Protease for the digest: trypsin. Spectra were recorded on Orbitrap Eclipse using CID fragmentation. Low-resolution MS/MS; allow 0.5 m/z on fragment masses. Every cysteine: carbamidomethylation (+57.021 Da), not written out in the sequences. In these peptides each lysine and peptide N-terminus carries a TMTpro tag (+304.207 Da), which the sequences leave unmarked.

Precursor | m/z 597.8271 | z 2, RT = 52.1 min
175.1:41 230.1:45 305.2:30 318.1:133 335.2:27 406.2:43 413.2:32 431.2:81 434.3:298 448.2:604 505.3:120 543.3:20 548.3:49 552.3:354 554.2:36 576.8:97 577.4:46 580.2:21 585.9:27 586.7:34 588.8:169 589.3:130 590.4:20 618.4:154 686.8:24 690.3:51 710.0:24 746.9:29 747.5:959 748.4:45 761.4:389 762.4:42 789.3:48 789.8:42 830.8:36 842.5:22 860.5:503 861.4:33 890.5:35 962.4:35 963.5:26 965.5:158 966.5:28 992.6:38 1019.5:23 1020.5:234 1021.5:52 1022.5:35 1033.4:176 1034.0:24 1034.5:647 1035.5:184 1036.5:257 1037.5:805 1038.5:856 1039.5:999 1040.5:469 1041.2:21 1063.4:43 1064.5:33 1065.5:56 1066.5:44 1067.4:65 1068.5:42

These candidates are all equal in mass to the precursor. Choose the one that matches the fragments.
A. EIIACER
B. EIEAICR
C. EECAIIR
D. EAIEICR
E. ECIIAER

The answer is EAIEICR, option D. Matched b and y ions stand at 4 for A, 8 for B, 4 for C, 12 for D and 4 for E.

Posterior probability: 99%
Explained peaks: 175.1 (y1); 318.1 (y2-NH3); 335.2 (y2); 406.2 (a1); 431.2 (y3-NH3); 434.3 (b1); 448.2 (y3); 505.3 (b2); 577.4 (y4); 588.8 (precursor-H2O²⁺); 618.4 (b3); 690.3 (y5); 747.5 (b4); 748.4 (b4 13C); 761.4 (y6); 762.4 (y6 13C); 842.5 (b5-H2O); 860.5 (b5); 861.4 (b5 13C); 992.6 (a6); 1020.5 (b6); 1021.5 (b6 13C)